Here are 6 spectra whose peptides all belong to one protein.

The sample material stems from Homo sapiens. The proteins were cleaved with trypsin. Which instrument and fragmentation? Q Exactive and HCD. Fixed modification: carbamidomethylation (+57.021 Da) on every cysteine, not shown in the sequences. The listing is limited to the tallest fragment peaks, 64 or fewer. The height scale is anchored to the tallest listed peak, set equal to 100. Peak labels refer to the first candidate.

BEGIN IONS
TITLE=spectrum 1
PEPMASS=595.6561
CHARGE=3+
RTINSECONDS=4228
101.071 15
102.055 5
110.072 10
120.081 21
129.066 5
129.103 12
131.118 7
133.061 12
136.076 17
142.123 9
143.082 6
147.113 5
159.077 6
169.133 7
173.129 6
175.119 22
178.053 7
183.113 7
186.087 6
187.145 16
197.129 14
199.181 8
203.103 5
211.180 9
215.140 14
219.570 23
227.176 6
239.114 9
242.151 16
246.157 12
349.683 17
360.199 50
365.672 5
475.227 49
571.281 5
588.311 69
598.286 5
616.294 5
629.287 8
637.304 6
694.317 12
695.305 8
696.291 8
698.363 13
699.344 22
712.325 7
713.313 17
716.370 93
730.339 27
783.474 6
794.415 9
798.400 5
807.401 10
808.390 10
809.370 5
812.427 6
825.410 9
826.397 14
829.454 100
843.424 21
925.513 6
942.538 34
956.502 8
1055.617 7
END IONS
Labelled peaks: 101.071 [imm Q] | 175.119 [y1] | 186.087 [internal-NA] | 187.145 [a2] | 197.129 [b2-H2O] | 199.181 [internal-IL-CO] | 203.103 [internal-TT] | 215.140 [b2] | 227.176 [internal-IL] | 242.151 [internal-LQ] | 246.157 [y2] | 349.683 [y6-H2O++] | 360.199 [y3] | 475.227 [y4] | 571.281 [y5-NH3] | 588.311 [y5] | 598.286 [b6-H2O] | 616.294 [b6] | 698.363 [y6-H2O] | 699.344 [y6-NH3] | 712.325 [b7-H2O] | 713.313 [b7-NH3] | 716.370 [y6] | 730.339 [b7] | 812.427 [y7-NH3] | 825.410 [b8-H2O] | 826.397 [b8-NH3] | 829.454 [y7] | 843.424 [b8] | 925.513 [y8-NH3] | 942.538 [y8] | 956.502 [b9] | 1055.617 [y9]
Match: LTTDNANILLQIDNAR
Probability: 99%

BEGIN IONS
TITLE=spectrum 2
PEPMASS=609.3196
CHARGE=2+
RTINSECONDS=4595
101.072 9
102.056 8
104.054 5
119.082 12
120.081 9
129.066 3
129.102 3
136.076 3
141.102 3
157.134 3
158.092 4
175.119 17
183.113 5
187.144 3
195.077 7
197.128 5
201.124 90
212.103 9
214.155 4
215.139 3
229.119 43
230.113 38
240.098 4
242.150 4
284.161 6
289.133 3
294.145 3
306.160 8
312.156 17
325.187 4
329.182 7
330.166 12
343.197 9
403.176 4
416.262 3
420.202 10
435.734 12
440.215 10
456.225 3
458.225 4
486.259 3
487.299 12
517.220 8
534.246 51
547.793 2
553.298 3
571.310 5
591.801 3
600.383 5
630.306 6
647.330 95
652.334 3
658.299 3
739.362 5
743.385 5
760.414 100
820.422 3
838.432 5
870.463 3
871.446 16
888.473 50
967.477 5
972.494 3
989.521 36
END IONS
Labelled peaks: 101.072 [imm Q] | 104.054 [imm M] | 158.092 [y1-NH3] | 175.119 [y1] | 187.144 [internal-LT-CO] | 197.128 [internal-LT-H2O] | 201.124 [a2] | 212.103 [internal-TQ-H2O] | 214.155 [internal-QL-CO] | 215.139 [internal-LT] | 229.119 [b2] | 230.113 [internal-TQ] | 242.150 [internal-QL] | 289.133 [y2-NH3] | 306.160 [y2] | 312.156 [b3-H2O] | 325.187 [internal-LTQ-H2O] | 330.166 [b3] | 343.197 [internal-LTQ] | 403.176 [y3-NH3] | 420.202 [y3] | 440.215 [b4-H2O] | 458.225 [b4] | 486.259 [y8-H2O++] | 517.220 [y4-NH3] | 534.246 [y4] | 553.298 [b5-H2O] | 571.310 [b5] | 630.306 [y5-NH3] | 647.330 [y5] | 743.385 [y6-NH3] | 760.414 [y6] | 871.446 [y7-NH3] | 888.473 [y7] | 972.494 [y8-NH3] | 989.521 [y8]
Match: DLTQLLNNMR
Probability: 99%

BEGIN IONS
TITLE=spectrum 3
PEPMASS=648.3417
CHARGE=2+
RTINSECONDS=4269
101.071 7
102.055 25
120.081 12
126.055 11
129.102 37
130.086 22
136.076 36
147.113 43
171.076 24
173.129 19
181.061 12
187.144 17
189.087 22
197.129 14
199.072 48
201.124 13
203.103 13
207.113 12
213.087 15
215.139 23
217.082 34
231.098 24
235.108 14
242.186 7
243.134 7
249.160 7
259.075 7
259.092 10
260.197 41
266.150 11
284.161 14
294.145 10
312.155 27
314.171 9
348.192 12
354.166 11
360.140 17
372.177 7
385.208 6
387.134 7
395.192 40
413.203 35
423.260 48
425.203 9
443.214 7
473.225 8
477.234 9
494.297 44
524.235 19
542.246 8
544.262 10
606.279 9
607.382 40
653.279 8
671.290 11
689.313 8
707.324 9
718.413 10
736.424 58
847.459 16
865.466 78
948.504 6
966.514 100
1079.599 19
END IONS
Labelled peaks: 102.055 [a1] | 129.102 [y1-H2O] | 130.086 [y1-NH3] | 136.076 [imm Y] | 147.113 [y1] | 173.129 [internal-SL-CO] | 187.144 [internal-LT-CO] | 189.087 [a2] | 197.129 [internal-LT-H2O] | 199.072 [b2-H2O] | 201.124 [internal-SL] | 203.103 [internal-TE-CO] | 207.113 [internal-AY-CO] | 213.087 [internal-TE-H2O] | 215.139 [internal-LT] | 217.082 [b2] | 231.098 [internal-TE] | 235.108 [internal-AY] | 242.186 [y2-H2O] | 243.134 [internal-EL] | 259.092 [internal-EE] | 260.197 [y2] | 312.155 [b3-H2O] | 314.171 [internal-ELA] | 348.192 [internal-LAY] | 354.166 [internal-EEL-H2O] | 360.140 [internal-TEE] | 372.177 [internal-EEL] | 413.203 [b4-H2O] | 423.260 [y3] | 443.214 [internal-EELA] | 473.225 [internal-LTEE] | 477.234 [internal-ELAY] | 494.297 [y4] | 542.246 [b5-H2O] | 607.382 [y5] | 671.290 [b6-H2O] | 718.413 [y6-H2O] | 736.424 [y6] | 847.459 [y7-H2O] | 865.466 [y7] | 948.504 [y8-H2O] | 966.514 [y8] | 1079.599 [y9]
Match: ESLTEELAYLK
Probability: 99%

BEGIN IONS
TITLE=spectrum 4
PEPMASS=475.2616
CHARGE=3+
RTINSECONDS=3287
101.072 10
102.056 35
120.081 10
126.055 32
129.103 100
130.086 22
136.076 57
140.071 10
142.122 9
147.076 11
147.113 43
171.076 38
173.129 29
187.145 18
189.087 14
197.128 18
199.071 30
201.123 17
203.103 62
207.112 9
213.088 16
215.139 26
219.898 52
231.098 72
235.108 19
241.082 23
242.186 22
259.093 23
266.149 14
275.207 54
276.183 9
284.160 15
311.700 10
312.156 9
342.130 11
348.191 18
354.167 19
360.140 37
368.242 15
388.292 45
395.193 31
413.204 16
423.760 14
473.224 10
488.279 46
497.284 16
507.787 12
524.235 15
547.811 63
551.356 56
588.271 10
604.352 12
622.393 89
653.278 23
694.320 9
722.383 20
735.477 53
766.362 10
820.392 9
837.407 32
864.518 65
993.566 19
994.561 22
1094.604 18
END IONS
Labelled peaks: 102.056 [a1] | 129.103 [y1-H2O] | 130.086 [y1-NH3] | 136.076 [imm Y] | 147.113 [y1] | 173.129 [internal-SL-CO] | 187.145 [internal-LT-CO] | 189.087 [a2] | 197.128 [internal-LT-H2O] | 199.071 [b2-H2O] | 201.123 [internal-SL] | 203.103 [internal-TE-CO] | 207.112 [internal-AY-CO] | 213.088 [internal-TE-H2O] | 215.139 [internal-LT] | 231.098 [internal-TE] | 235.108 [internal-AY] | 241.082 [internal-EE-H2O] | 242.186 [internal-LK] | 259.093 [internal-EE] | 275.207 [y2] | 276.183 [y4++] | 311.700 [y5++] | 312.156 [b3-H2O] | 342.130 [internal-TEE-H2O] | 348.191 [internal-LAY] | 360.140 [internal-TEE] | 368.242 [y6++] | 388.292 [y3] | 413.204 [b4-H2O] | 423.760 [y7-H2O++] | 473.224 [internal-LTEE] | 488.279 [y8-H2O++] | 497.284 [y8++] | 547.811 [y9++] | 551.356 [y4] | 604.352 [y10++] | 622.393 [y5] | 735.477 [y6] | 864.518 [y7] | 993.566 [y8] | 994.561 [y8 M+1] | 1094.604 [y9]
Match: ESLTEELAYLKK
Probability: 99%

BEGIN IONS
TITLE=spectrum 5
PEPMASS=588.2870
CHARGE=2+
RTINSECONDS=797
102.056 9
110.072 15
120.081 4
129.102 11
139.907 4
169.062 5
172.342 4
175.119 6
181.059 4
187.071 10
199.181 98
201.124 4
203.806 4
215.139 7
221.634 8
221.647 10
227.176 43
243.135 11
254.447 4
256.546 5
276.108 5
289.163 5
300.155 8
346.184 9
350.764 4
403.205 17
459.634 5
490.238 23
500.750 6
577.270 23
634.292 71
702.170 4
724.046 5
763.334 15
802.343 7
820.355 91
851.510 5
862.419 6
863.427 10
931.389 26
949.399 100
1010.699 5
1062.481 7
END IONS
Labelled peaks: 102.056 [imm E] | 169.062 [internal-EG-H2O] | 175.119 [y1] | 187.071 [internal-EG] | 199.181 [a2] | 215.139 [internal-LE-CO] | 227.176 [b2] | 243.135 [internal-LE] | 289.163 [y3] | 300.155 [internal-LEG] | 346.184 [y4] | 403.205 [y5] | 490.238 [y6] | 577.270 [y7] | 634.292 [y8] | 763.334 [y9] | 802.343 [y10-H2O] | 820.355 [y10] | 931.389 [y11-H2O] | 949.399 [y11] | 1062.481 [y12]
Match: LLEGEGSSGGGGR
Probability: 99%

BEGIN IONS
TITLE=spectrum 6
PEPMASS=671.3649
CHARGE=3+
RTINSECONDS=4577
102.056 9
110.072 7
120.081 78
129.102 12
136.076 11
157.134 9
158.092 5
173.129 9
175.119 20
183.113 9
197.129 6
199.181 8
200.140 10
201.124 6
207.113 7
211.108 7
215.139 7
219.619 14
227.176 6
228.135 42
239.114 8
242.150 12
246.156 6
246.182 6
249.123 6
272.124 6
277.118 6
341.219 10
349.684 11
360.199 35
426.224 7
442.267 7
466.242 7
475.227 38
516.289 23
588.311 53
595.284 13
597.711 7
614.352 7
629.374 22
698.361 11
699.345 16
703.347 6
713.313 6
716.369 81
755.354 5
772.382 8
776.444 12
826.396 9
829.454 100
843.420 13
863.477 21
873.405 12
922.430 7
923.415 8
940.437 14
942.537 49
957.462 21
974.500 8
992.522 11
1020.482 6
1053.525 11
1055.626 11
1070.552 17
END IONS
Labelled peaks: 158.092 [y1-NH3] | 175.119 [y1] | 197.129 [internal-LT-H2O] | 199.181 [internal-IL-CO] | 200.140 [a2] | 211.108 [b2-NH3] | 215.139 [internal-LT] | 227.176 [internal-IL] | 228.135 [b2] | 242.150 [internal-LQ] | 246.156 [y2] | 341.219 [b3] | 349.684 [y6-H2O++] | 360.199 [y3] | 442.267 [b4] | 475.227 [y4] | 588.311 [y5] | 698.361 [y6-H2O] | 699.345 [y6-NH3] | 716.369 [y6] | 755.354 [b7-NH3] | 772.382 [b7] | 826.396 [b8-NH3] | 829.454 [y7] | 843.420 [b8] | 940.437 [b9-NH3] | 942.537 [y8] | 957.462 [b9] | 1053.525 [b10-NH3] | 1055.626 [y9] | 1070.552 [b10]
Match: LNLTTDNANILLQIDNAR
Probability: 99%

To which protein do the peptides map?
Keratin, type I cytoskeletal 10 (KRT10, P13645).

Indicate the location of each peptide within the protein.
LNLTTDNANILLQIDNAR (211-228), LTTDNANILLQIDNAR (213-228), ESLTEELAYLK (274-284), ESLTEELAYLKK (274-285), DLTQLLNNMR (313-322), LLEGEGSSGGGGR (452-464).

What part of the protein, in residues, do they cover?
They cover 9% of the protein, 53 of its 584 residues.